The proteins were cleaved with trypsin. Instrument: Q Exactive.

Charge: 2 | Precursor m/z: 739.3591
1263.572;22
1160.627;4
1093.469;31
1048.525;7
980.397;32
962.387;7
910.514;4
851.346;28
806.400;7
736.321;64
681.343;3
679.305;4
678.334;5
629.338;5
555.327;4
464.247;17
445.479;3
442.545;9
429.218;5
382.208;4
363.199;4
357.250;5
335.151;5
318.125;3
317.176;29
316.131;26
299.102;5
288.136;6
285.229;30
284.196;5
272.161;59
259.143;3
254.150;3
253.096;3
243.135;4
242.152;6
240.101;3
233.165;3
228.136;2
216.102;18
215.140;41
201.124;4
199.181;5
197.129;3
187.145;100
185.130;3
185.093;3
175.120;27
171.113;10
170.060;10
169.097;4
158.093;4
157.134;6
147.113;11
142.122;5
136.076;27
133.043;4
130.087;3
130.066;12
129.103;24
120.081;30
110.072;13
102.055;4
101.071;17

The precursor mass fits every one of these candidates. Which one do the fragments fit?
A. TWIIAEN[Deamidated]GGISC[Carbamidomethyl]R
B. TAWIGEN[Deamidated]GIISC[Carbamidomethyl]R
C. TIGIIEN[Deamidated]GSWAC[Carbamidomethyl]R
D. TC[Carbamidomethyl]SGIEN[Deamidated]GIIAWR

The answer is C.

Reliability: very strong
Matched peaks: 175.120 [y(1)], 335.151 [y(2)], 679.305 [y(5)], 736.321 [y(6)], 851.346 [y(7)], 980.397 [y(8)], 1093.469 [y(9)], 1263.572 [y(11)], 215.140 [b(2)], 272.161 [b(3)], 158.093 [y(1)-17], 318.125 [y(2)-17], 962.387 [y(8)-18], 197.129 [b(2)-18], 254.150 [b(3)-18], 187.145 [a(2)], 171.113 [int. IG], 243.135 [int. IE], 284.196 [int. IGI], 102.055 [E immonium], 133.043 [C(cam) immonium]